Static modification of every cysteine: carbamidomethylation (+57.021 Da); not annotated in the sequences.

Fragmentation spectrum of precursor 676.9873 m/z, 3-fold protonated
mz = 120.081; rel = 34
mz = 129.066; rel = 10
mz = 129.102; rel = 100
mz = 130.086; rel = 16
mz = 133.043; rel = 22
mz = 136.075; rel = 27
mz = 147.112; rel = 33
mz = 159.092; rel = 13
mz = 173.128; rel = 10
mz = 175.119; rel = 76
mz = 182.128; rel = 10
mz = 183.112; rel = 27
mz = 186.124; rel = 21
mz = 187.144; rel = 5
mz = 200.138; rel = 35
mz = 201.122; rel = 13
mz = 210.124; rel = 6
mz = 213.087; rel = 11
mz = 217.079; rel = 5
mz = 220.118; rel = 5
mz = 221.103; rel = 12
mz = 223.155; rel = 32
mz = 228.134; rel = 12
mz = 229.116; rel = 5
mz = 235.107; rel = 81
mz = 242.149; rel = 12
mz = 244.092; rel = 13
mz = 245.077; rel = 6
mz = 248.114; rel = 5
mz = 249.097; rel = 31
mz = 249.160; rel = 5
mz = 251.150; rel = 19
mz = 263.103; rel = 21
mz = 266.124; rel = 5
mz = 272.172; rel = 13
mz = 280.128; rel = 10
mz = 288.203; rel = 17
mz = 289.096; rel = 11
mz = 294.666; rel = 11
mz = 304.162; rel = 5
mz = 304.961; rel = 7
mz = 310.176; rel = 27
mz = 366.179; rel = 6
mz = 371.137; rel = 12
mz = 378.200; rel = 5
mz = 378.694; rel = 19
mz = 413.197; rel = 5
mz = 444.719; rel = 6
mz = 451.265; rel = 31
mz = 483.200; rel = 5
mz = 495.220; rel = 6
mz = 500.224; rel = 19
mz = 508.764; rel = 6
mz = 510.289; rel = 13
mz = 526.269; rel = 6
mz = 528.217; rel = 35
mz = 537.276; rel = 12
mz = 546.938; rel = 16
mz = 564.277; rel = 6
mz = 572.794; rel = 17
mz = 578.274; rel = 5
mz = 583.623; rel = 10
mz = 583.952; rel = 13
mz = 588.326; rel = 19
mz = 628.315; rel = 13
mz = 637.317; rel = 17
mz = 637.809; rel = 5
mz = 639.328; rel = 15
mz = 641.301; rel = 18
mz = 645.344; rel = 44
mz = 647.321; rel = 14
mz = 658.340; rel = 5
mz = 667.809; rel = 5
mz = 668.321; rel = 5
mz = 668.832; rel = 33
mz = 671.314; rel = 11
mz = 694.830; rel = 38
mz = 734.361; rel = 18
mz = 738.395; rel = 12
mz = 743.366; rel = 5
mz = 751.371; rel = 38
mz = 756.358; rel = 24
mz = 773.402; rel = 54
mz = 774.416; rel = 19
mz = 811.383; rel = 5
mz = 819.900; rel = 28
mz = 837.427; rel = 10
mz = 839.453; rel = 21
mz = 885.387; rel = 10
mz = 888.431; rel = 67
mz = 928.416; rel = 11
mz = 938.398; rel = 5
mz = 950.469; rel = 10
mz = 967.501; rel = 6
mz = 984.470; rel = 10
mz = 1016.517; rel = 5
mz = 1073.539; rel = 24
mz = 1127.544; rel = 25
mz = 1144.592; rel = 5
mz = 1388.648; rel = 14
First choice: DFQHIDEAGKDQGHYIR, probability 0.99
Formula: C88H129N27O29
Monoisotopic mass: 2027.9450 Da
Matched intensity: 57%
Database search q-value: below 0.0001
Species: Mus musculus
Order not shown by the fragments: D1-F2
Interpreted peaks: 120.081 F immonium, 129.066 internal AG, 136.075 Y immonium, 175.119 y1, 186.124 internal GK, 201.122 internal ID-CO, 217.079 internal DE-CO, 223.155 internal HI-CO, 229.116 internal ID, 235.107 a2, 244.092 internal DQ, 245.077 internal DE, 251.150 internal HI, 263.103 b2, 266.124 internal QH, 288.203 y2, 294.666 y4++, 366.179 internal HID, 378.694 y6-NH3++, 444.719 y7++, 451.265 y3, 495.220 internal HIDE, 500.224 a4, 508.764 y8++, 528.217 b4, 537.276 y9++, 546.938 y14+++, 564.277 y10-NH3++, 572.794 y10++, 588.326 y4, 628.315 y5-NH3, 637.317 y11++, 641.301 b5, 645.344 y5, 671.314 parent-NH3+++, 694.830 y12++, 751.371 y13++, 773.402 y6, 811.383 y14-NH3++, 819.900 y14++, 888.431 y7, 938.398 b8-H2O, 1016.517 y8, 1073.539 y9, 1127.544 y10-NH3, 1144.592 y10, 1388.648 y12

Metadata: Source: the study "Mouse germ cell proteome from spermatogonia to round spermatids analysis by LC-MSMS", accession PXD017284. This sample is of Mus musculus origin. Recorded for this sample: material: male germ cells; time: round spermatids; fraction: fraction 1. Peptides were generated by digestion with trypsin. Instrument: Q Exactive HF, HCD.